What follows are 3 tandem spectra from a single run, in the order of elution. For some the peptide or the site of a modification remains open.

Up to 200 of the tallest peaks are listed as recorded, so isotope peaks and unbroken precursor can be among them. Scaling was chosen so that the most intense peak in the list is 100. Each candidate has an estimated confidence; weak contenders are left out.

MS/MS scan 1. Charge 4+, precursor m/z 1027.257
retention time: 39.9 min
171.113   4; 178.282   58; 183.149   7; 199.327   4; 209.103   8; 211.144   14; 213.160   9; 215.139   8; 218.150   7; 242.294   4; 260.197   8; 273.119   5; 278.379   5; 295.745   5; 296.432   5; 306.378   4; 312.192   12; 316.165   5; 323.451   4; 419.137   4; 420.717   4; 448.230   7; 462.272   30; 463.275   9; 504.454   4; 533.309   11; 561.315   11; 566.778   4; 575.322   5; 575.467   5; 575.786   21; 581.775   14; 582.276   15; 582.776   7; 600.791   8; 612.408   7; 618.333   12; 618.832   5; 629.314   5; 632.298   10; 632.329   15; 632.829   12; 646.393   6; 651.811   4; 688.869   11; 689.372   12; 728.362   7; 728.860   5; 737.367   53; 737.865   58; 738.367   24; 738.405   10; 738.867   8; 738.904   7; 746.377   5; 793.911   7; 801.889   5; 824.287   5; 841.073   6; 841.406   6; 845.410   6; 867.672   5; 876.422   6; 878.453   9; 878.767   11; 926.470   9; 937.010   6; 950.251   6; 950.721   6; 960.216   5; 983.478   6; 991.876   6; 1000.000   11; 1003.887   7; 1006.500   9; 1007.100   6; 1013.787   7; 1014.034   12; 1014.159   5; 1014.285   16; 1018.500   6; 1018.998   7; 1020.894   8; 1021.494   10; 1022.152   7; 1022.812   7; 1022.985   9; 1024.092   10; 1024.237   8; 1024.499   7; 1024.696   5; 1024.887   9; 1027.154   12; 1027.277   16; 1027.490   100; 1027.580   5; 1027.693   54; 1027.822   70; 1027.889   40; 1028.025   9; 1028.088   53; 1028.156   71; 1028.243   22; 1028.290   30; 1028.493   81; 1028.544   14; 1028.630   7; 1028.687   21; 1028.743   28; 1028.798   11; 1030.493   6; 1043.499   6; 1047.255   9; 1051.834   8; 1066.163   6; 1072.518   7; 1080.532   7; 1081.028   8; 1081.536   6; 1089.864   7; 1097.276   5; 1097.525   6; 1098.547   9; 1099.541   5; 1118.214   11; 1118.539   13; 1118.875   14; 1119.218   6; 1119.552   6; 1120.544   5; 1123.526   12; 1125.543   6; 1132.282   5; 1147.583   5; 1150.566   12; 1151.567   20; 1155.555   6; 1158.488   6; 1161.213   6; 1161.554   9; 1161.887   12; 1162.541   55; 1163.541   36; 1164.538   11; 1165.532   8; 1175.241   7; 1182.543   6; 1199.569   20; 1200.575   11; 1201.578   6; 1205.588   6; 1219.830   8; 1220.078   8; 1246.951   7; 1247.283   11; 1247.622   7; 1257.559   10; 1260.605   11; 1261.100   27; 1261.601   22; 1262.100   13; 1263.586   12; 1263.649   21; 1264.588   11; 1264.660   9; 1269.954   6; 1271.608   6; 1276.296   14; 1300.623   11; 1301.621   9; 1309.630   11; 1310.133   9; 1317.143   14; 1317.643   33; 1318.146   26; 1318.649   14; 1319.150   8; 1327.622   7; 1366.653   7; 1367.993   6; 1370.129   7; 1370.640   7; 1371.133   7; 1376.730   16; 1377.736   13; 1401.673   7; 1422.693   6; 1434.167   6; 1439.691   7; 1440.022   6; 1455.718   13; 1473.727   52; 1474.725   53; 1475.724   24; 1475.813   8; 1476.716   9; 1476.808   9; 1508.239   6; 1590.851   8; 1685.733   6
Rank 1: HAPAAIGPYSQGIIVNNM[+15.9949]FYSSGQIPLTPSGEM[+15.9949]VNGDIK
Match confidence: 90%
Assigned peaks: 260.197 = y2 +IK, 1162.541 = y11, 581.775 = y11^2, 1263.586 = y12 +T, 632.298 = y12^2, 1473.727 = y14 +PL, 737.367 = y14^2, 793.911 = y15^2 +I, 209.103 = b2 +HA, 448.230 = b5 +PAA, 561.315 = b6 +I, 618.333 = b7 +G, 878.453 = b9 +PY, 1150.566 = b12 +SQG, 575.786 = b12^2, 1263.649 = b13 +I, 632.329 = b13^2, 1376.730 = b14 +I, 688.869 = b14^2, 1475.813 = b15 +V, 738.405 = b15^2, 1260.605 = b24^2, 1317.143 = b25^2 +I, 1098.547 = y11-CH4SO, 1455.718 = y14-H2O, 728.362 = y14-H2O^2, 566.778 = b12-H2O^2, 1072.518 = b20-NH3^2, 273.119 = internal SQG, 312.192 = internal PLT, 582.276 = y11^2+i, 582.776 = y11^2+2i, 632.829 = b13^2+i, 689.372 = b14^2+i, 728.860 = y14-H2O^2+i, 737.865 = y14^2+i, 738.367 = y14^2+2i, 738.867 = y14^2+3i, 738.904 = b15^2+i, 1099.541 = y11-CH4SO+i, 1163.541 = y11+i, 1164.538 = y11+2i, 1165.532 = y11+3i, 1261.100 = b24^2+i, 1261.601 = b24^2+2i, 1262.100 = b24^2+3i, 1264.588 = y12+i, 1264.660 = b13+i, 1317.643 = b25^2+i, 1318.146 = b25^2+2i, 1318.649 = b25^2+3i, 1377.736 = b14+i, 1474.725 = y14+i, 1475.724 = y14+2i, 1476.716 = y14+3i, 1476.808 = b15+i

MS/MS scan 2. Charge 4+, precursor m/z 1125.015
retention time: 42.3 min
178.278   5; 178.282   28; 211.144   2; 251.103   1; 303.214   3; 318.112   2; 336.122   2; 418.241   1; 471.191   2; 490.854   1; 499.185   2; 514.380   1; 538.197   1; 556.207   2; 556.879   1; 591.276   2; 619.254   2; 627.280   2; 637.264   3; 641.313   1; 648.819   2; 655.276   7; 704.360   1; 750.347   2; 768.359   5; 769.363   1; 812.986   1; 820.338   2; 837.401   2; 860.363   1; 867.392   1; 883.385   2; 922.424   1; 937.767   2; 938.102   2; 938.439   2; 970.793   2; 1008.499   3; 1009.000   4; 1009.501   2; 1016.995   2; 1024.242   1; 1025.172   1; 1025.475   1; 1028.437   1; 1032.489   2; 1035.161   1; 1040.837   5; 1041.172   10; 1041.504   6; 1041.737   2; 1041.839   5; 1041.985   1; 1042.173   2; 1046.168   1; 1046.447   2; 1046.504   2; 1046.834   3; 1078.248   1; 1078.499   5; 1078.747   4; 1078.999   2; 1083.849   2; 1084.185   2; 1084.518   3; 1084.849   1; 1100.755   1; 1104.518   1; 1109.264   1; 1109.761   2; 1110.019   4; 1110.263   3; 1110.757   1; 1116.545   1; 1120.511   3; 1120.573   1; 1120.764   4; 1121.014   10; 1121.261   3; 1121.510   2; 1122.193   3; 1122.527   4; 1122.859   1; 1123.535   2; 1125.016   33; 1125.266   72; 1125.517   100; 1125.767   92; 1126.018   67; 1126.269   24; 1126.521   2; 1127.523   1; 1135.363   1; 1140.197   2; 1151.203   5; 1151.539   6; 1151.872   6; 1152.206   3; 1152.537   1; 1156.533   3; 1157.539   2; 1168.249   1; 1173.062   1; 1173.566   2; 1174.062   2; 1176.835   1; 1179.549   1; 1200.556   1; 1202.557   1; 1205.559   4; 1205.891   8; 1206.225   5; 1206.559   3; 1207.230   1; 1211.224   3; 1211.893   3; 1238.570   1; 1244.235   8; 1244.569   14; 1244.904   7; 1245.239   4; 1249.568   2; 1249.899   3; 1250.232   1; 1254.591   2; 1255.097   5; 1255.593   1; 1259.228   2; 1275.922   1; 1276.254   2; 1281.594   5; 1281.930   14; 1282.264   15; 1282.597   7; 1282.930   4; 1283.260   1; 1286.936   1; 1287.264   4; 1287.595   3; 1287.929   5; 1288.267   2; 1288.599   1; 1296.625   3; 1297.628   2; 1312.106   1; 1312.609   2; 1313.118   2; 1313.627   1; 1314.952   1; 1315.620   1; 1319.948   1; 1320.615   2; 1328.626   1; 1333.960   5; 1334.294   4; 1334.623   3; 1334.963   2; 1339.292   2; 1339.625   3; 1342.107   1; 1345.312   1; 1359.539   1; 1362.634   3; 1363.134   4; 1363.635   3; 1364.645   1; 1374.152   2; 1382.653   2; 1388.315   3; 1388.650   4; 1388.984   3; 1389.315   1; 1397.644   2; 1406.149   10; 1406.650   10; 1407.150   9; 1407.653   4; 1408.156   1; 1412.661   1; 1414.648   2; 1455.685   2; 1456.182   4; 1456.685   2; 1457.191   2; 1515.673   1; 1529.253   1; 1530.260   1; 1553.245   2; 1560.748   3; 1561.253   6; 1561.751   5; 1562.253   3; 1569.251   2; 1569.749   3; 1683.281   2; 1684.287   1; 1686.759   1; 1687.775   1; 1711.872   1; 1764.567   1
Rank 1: TSM[+15.9949]YGVLDYSDEPLVSTDYNTNPHSAVIDGLTTMVM[+15.9949]EDRK
Match confidence: 50%
Other contenders: TSM[+15.9949]YGVLDYSDEPLVSTDYNTNPHSAVIDGLTTM[+15.9949]VMEDRK (40%)
Localization is not certain.
Assigned peaks (top candidate): 303.214 = y2 +RK, 418.241 = y3 +D, 1025.475 = y8, 1296.625 = y11 +GLT, 648.819 = y11^2, 1008.499 = y18^2, 1173.062 = y21^2 +NTN, 1254.591 = y22^2 +Y, 1312.106 = y23^2 +D, 1362.634 = y24^2 +T, 1406.149 = y25^2 +S, 937.767 = y25^3, 1455.685 = y26^2 +V, 970.793 = y26^3, 1560.748 = y28^2 +PL, 1040.837 = y28^3, 1083.849 = y29^3 +E, 1122.193 = y30^3 +D, 1151.203 = y31^3 +S, 1205.559 = y32^3 +Y, 1281.594 = y34^3 +LD, 336.122 = b3 +TSM[+15.9949], 499.185 = b4 +Y, 556.207 = b5 +G, 655.276 = b6 +V, 768.359 = b7 +L, 883.385 = b8 +D, 1046.447 = b9 +Y, 1686.759 = b15, 1374.152 = y25-CH4SO^2, 1397.644 = y25-NH3^2, 318.112 = b3-H2O, 538.197 = b5-H2O, 591.276 = b6-CH4SO, 637.264 = b6-H2O, 704.360 = b7-CH4SO, 750.347 = b7-H2O, 1028.437 = b9-H2O, 1359.539 = b12-H2O, 471.191 = a4, 627.280 = a6, 1120.511 = parent-H2O^4, 1120.764 = parent-NH3^4, 1125.016 = parent^4, 769.363 = b7+i, 938.102 = y25^3+i, 938.439 = y25^3+2i, 1009.000 = y18^2+i, 1009.501 = y18^2+2i, 1041.172 = y28^3+i, 1041.504 = y28^3+2i, 1041.839 = y28^3+3i, 1084.185 = y29^3+i, 1084.518 = y29^3+2i, 1084.849 = y29^3+3i, 1121.014 = parent-NH3^4+i, 1121.261 = parent-NH3^4+2i, 1121.510 = parent-NH3^4+3i, 1122.527 = y30^3+i, 1122.859 = y30^3+2i, 1125.266 = parent^4+i, 1125.517 = parent^4+2i, 1125.767 = parent^4+3i, 1151.539 = y31^3+i, 1151.872 = y31^3+2i, 1152.206 = y31^3+3i, 1173.566 = y21^2+i, 1174.062 = y21^2+2i, 1205.891 = y32^3+i, 1206.225 = y32^3+2i, 1206.559 = y32^3+3i, 1255.097 = y22^2+i, 1255.593 = y22^2+2i, 1281.930 = y34^3+i, 1282.264 = y34^3+2i, 1282.597 = y34^3+3i, 1297.628 = y11+i, 1312.609 = y23^2+i, 1313.118 = y23^2+2i, 1313.627 = y23^2+3i, 1363.134 = y24^2+i, 1363.635 = y24^2+2i, 1406.650 = y25^2+i, 1407.150 = y25^2+2i, 1407.653 = y25^2+3i, 1456.182 = y26^2+i, 1456.685 = y26^2+2i, 1457.191 = y26^2+3i, 1561.253 = y28^2+i, 1561.751 = y28^2+2i, 1562.253 = y28^2+3i, 1687.775 = b15+i

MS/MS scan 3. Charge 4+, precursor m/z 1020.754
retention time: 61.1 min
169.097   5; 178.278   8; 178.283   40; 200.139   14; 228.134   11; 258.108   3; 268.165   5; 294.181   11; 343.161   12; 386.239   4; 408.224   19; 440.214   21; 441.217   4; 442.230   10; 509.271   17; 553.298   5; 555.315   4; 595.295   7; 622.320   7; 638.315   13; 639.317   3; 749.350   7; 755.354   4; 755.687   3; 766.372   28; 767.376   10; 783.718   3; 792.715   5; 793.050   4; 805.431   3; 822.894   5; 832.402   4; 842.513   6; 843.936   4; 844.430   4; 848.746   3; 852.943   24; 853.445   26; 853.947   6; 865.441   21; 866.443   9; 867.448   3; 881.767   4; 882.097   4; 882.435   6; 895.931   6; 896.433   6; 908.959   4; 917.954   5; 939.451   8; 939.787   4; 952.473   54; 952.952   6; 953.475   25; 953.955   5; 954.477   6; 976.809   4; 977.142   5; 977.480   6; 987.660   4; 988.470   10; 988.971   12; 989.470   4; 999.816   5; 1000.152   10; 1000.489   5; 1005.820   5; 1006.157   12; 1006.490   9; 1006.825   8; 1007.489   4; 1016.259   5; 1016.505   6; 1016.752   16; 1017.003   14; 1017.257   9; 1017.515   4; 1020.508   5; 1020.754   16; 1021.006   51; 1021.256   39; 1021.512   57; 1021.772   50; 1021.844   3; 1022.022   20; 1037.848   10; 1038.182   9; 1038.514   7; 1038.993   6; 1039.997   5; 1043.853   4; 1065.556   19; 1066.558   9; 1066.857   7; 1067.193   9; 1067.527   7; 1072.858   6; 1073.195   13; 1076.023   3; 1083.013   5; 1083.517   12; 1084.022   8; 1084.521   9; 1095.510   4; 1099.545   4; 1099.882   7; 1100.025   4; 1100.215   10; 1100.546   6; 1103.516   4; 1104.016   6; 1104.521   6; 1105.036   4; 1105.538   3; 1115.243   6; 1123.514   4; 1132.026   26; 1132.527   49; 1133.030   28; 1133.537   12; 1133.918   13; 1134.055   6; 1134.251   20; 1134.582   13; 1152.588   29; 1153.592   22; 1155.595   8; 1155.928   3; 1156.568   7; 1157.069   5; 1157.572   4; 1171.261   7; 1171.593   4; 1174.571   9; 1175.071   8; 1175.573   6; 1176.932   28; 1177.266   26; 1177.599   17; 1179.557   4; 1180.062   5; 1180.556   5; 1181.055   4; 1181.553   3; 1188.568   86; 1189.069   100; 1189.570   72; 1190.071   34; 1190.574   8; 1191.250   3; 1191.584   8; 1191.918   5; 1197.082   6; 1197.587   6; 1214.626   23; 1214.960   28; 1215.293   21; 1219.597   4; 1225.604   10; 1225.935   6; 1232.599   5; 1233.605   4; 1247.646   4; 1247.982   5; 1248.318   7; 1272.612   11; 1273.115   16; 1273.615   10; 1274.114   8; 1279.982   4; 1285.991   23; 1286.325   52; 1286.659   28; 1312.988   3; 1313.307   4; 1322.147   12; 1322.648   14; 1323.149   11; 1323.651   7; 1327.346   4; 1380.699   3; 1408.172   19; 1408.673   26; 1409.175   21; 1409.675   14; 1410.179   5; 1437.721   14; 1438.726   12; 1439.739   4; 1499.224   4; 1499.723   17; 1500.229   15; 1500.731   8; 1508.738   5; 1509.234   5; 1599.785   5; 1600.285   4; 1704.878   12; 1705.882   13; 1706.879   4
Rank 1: DVSRHPLFDTM[+15.9949]FSLQNATEGIPAVGDLSLSVQETNFK
Match confidence: 99%
Assigned peaks: 294.181 = y2 +FK, 408.224 = y3 +N, 509.271 = y4 +T, 638.315 = y5 +E, 766.372 = y6 +Q, 865.441 = y7 +V, 952.473 = y8 +S, 1065.556 = y9 +L, 1152.588 = y10 +S, 1380.699 = y12 +DL, 1437.721 = y13 +G, 1704.878 = y16 +PAV, 852.943 = y16^2, 595.295 = b5, 805.431 = b7 +PL, 895.931 = b15^2, 952.952 = b16^2 +N, 988.470 = b17^2 +A, 1038.993 = b18^2 +T, 1103.516 = b19^2 +E, 1132.026 = b20^2 +G, 1188.568 = b21^2 +I, 792.715 = b21^3, 1272.612 = b23^2 +PA, 848.746 = b23^3, 1322.147 = b24^2 +V, 881.767 = b24^3, 1408.172 = b26^2 +GD, 976.809 = b27^3 +L, 1005.820 = b28^3 +S, 1191.250 = b33^3, 749.350 = y6-NH3, 843.936 = y16-H2O^2, 822.894 = b14-H2O^2, 1123.514 = b20-NH3^2, 1179.557 = b21-H2O^2, 1499.224 = b28-H2O^2, 1499.723 = b28-NH3^2, 1599.785 = b30-NH3^2, 1016.259 = parent-H2O^4, 1016.505 = parent-NH3^4, 1020.754 = parent^4, 169.097 = internal PA, 200.139 = internal VQ-CO, 228.134 = internal VQ, 258.108 = internal QE, 268.165 = internal GIP, 343.161 = internal AVGD, 440.214 = internal PAVGD, 553.298 = internal PAVGDL, 441.217 = internal PAVGD+i, 639.317 = y5+i, 767.376 = y6+i, 793.050 = b21^3+i, 844.430 = y16-H2O^2+i, 853.445 = y16^2+i, 853.947 = y16^2+2i, 866.443 = y7+i, 867.448 = y7+2i, 882.097 = b24^3+i, 882.435 = b24^3+2i, 896.433 = b15^2+i, 953.475 = y8+i, 954.477 = y8+2i, 977.142 = b27^3+i, 977.480 = b27^3+2i, 988.971 = b17^2+i, 989.470 = b17^2+2i, 1006.157 = b28^3+i, 1006.490 = b28^3+2i, 1006.825 = b28^3+3i, 1016.752 = parent-NH3^4+i, 1017.003 = parent-NH3^4+2i, 1017.257 = parent-NH3^4+3i, 1021.006 = parent^4+i, 1021.256 = parent^4+2i, 1021.512 = parent^4+3i, 1066.558 = y9+i, 1104.016 = b19^2+i, 1104.521 = b19^2+2i, 1132.527 = b20^2+i, 1133.030 = b20^2+2i, 1133.537 = b20^2+3i, 1153.592 = y10+i, 1180.062 = b21-H2O^2+i, 1180.556 = b21-H2O^2+2i, 1181.055 = b21-H2O^2+3i, 1189.069 = b21^2+i, 1189.570 = b21^2+2i, 1190.071 = b21^2+3i, 1191.584 = b33^3+i, 1191.918 = b33^3+2i, 1273.115 = b23^2+i, 1273.615 = b23^2+2i, 1274.114 = b23^2+3i, 1322.648 = b24^2+i, 1323.149 = b24^2+2i, 1323.651 = b24^2+3i, 1408.673 = b26^2+i, 1409.175 = b26^2+2i, 1409.675 = b26^2+3i, 1438.726 = y13+i, 1439.739 = y13+2i, 1500.229 = b28-NH3^2+i, 1500.731 = b28-NH3^2+2i, 1600.285 = b30-NH3^2+i, 1705.882 = y16+i, 1706.879 = y16+2i

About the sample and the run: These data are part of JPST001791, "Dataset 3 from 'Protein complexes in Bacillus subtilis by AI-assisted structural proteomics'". The sample comes from Bacillus subtilis subsp. subtilis str. 168. In-cell crosslinking mass spectrometry with the cleavable crosslinker DSSO was used to map protein-protein interactions in Bacillus subtilis. For this dataset the soluble proteome of crosslinked cells was separated by protein size exclusion chromatography into pools, each digested, with crosslinked peptides enriched and fractionated by cation exchange and peptide size exclusion chromatography before LC-MS; results were used to validate AlphaFold-Multimer models. Sample details: strain: 168; material: cells, soluble proteome; treatment: in-cell crosslinking with DSSO; extract: crosslinked peptides enriched by cation exchange and size exclusion chromatography. Digestion protease: trypsin. Analysis was carried out on Orbitrap Fusion Lumos.